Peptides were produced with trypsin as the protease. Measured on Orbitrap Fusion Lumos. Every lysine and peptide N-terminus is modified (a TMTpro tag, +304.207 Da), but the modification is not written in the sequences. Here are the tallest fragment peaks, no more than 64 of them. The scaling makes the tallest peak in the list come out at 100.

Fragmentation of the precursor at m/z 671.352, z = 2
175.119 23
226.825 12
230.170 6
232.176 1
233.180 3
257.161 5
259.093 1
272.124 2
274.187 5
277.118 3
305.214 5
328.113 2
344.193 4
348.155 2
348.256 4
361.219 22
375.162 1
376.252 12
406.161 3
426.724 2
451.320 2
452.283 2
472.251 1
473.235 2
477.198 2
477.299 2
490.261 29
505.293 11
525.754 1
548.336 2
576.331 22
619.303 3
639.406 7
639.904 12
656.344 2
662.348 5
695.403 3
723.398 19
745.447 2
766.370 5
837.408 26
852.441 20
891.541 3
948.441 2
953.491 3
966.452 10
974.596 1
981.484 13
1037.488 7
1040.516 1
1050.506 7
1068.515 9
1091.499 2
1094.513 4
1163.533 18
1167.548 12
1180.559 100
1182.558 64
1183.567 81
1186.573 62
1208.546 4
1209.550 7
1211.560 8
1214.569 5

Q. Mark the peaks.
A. 175.12 -> y1+ +R, 274.19 -> y2+ +V, 361.22 -> y3+ +S, 490.26 -> y4+ +E, 619.30 -> y5+ +E, 766.37 -> y6+ +F, 837.41 -> y7+ +A, 966.45 -> y8+ +E, 376.25 -> b1+ +A, 505.29 -> b2+ +E, 576.33 -> b3+ +A, 723.40 -> b4+ +F, 852.44 -> b5+ +E, 981.48 -> b6+ +E, 1068.52 -> b7+ +S, 257.16 -> y2-NH3+, 344.19 -> y3-NH3+, 472.25 -> y4-H2O+, 473.24 -> y4-NH3+, 948.44 -> y8-H2O+, 1050.51 -> b7-H2O+, 348.26 -> a1+, 477.30 -> a2+, 548.34 -> a3+, 695.40 -> a4+, 953.49 -> a6+, 1040.52 -> a7+, 662.35 -> precursor-H2O++, 348.16 -> internal EAF, 406.16 -> internal FEE, 477.20 -> internal EAFE, 305.21 -> tag ion

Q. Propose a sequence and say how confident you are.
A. AEAFEESVR
Confidence: almost certain, 99%